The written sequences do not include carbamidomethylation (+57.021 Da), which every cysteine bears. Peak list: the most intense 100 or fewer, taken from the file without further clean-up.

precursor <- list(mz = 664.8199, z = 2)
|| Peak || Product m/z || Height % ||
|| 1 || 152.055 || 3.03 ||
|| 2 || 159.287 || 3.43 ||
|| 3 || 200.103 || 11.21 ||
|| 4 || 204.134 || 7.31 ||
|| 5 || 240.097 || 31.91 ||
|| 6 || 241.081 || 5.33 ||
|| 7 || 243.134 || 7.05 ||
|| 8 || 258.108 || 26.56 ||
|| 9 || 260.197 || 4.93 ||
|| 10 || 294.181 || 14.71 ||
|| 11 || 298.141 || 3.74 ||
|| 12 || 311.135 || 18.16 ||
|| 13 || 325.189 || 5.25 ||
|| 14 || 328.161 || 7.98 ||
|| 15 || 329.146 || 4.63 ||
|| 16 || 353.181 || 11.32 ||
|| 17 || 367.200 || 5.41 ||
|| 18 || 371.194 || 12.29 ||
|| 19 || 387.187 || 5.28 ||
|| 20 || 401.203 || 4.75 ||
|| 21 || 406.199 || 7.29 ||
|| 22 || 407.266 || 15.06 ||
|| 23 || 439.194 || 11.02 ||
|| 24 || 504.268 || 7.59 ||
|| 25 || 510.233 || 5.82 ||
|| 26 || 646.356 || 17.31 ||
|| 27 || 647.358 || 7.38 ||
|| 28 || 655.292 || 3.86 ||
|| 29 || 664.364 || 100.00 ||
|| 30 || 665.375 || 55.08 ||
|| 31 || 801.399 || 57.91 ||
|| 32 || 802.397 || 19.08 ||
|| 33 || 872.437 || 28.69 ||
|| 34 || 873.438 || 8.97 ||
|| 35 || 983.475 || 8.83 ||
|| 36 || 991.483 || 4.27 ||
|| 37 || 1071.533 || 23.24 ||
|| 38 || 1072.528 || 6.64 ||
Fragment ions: 200.103 (int QA), 240.097 (b2-H2O), 241.081 (b2-NH3), 258.108 (b2), 298.141 (int PAE), 311.135 (b3-H2O), 328.161 (int QAQ), 329.146 (b3), 387.187 (y3-H2O), 401.203 (y7++), 439.194 (b4-H2O), 504.268 (y4), 510.233 (b5-H2O), 655.292 (int PAEVEE), 801.399 (y7), 802.397 (y7 M+1), 872.437 (y8), 873.438 (y8 M+1), 983.475 (y9-NH3), 1071.533 (y10), 1072.528 (y10 M+1)
ID: EQAQAPAEVEEK - 0.90
Modified residues: none
Chemical formula: C55H89N15O23
Monoisotopic mass: 1327.6256 Da
Protein: Translation initiation factor IF-2 (infB, O67825)
Location: 71-82
Precursor neutral mass: 1327.625 Da
Specificity: one end was not made by the enzyme

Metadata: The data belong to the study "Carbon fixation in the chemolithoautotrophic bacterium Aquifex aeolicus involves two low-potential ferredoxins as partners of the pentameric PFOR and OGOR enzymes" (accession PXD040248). Material from Aquifex aeolicus was analysed. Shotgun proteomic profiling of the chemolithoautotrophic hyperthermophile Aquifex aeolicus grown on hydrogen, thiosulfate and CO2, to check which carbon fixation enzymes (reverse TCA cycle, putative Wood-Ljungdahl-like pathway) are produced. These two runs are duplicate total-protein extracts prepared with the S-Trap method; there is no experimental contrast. Sample conditions: strain: VF5; material: cells; medium: SME mineral medium with thiosulfate under H2/CO2; time: late exponential phase; extract: total protein extract (5% SDS), S-Trap digestion. The proteins had been digested by trypsin. These are HCD spectra acquired on Q Exactive.